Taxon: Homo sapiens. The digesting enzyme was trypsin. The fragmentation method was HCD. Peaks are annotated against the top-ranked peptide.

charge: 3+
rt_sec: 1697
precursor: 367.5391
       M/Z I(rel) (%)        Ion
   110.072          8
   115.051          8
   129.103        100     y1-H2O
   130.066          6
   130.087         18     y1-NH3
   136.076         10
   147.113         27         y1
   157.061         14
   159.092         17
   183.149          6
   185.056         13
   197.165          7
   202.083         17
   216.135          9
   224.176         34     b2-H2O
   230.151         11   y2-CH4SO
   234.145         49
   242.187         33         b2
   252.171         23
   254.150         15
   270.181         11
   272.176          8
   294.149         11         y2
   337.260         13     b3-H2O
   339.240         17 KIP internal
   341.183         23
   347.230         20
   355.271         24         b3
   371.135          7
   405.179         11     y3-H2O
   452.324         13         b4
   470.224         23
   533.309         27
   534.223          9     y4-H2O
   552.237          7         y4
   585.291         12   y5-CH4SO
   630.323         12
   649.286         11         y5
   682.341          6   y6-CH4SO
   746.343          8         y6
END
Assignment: LKIPPEEM[Oxidation]K (prob. 0.99)
Modified residues: oxidation on M8; Chemical formula: C49H85N11O15S; Monoisotopic mass: 1099.5947 Da; Precursor mass error: +0.7 ppm; Bonds covered: 6 of 8; Source protein: Cytoplasmic dynein 1 light intermediate chain 1 (DYNC1LI1, Q9Y6G9); Location: 176-184; Precursor neutral mass: 1099.595 Da; Order not shown by the fragments: L1-K2